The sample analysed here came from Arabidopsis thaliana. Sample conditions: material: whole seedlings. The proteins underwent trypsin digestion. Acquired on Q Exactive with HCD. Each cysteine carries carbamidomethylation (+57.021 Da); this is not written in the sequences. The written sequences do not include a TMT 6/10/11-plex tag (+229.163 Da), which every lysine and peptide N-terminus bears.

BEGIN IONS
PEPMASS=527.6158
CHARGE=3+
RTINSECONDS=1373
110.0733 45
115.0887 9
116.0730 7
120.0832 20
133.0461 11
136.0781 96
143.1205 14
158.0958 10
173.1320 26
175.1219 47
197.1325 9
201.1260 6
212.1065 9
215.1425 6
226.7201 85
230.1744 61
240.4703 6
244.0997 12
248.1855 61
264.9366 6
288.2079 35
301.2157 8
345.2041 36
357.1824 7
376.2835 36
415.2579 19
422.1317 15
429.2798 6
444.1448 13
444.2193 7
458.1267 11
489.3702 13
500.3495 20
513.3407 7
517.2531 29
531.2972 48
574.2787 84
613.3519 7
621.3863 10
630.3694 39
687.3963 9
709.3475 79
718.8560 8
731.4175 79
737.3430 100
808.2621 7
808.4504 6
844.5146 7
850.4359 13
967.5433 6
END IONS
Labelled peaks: y1 +R 175.12, y2 +L 288.21, y4 +NE 531.30, y5 +V 630.37, y6 +T 731.42, y7 +I 844.51, b1 +N(+0.98) 345.20, b3 +GD 517.25, b4 +G 574.28, b5 +Y 737.34, b6 +I 850.44, y1-NH3 158.10, a5 709.35, int TV-CO 173.13, int IT-H2O 197.13, int TV 201.13, int IT 215.14, int NE 244.10, int NEL 357.18, int TVNE 444.22, Y immonium 136.08, cleaved tag 230.17
Candidate peptides:
* N(+0.98)GDGYITVNELR | 0.99
Elemental formula: C65[13C]4H110N17[15N]O24 | Monoisotopic mass: 1579.8045 Da | Precursor mass error: +13.3 ppm | Backbone bonds with an ion: 9 of 11 | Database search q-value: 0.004 | Observed mass: 1579.826 Da | Residues whose order the peaks leave open: G2-D3, N9-E10